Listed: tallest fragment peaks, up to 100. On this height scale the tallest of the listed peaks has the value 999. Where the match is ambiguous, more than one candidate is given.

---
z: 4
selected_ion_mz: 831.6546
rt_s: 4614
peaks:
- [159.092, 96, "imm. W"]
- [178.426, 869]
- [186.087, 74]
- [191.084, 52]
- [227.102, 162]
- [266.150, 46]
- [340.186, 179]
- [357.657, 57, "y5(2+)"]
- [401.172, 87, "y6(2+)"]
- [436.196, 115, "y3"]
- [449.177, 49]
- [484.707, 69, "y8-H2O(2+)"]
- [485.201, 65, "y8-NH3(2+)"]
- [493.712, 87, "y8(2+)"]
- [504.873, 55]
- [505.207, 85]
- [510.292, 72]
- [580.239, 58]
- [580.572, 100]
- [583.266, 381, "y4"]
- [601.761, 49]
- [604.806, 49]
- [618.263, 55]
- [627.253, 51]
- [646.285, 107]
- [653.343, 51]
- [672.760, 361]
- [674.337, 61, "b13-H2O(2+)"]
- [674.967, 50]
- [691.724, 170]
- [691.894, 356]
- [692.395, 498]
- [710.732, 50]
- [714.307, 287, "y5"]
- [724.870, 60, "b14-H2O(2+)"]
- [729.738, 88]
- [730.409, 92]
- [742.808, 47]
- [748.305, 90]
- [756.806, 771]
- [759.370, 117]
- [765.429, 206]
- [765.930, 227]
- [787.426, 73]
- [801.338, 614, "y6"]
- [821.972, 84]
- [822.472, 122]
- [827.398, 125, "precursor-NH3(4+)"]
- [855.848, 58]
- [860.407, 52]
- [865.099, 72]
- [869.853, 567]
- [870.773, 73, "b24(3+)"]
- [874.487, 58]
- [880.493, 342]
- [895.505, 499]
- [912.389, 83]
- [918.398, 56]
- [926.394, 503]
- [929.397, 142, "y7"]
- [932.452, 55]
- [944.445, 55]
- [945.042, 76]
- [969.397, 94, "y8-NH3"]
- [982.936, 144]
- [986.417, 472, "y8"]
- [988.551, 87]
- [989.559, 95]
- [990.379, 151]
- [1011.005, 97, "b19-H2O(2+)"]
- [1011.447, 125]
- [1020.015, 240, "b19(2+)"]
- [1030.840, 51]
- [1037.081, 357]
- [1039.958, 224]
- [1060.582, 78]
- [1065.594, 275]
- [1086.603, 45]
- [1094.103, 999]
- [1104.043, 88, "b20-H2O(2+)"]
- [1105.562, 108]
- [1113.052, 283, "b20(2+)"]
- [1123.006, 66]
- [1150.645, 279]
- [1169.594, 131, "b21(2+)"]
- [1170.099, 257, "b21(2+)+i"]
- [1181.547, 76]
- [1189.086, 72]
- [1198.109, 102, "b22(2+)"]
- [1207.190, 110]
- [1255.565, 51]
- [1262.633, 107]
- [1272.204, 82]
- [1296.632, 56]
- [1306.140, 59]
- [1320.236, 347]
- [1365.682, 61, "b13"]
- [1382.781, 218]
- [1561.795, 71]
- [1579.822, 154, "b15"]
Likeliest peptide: ESGPTTYKVTSTLTIKESDWLGQSMFTC[Carbamidomethyl]R
Posterior probability: 0.90
Other contenders: n/a
Mods: carbamidomethylation on C28 | Elemental formula: C144H227N37O49S2 | Monoisotopic mass: 3322.5850 Da | Intensity explained: 26% | Bond coverage: 10 of 28 | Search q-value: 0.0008 | From protein: Immunoglobulin heavy constant mu (IGHM, P01871) | Species: Homo sapiens

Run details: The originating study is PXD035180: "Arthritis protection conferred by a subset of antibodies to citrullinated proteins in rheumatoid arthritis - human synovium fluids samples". Species: Homo sapiens. Conditions of this sample: material: synovial fluid, immunoprecipitated; clinical group: rheumatoid arthritis. The proteins were cleaved with trypsin. Fragment spectra were generated by HCD and measured on Orbitrap Fusion Lumos.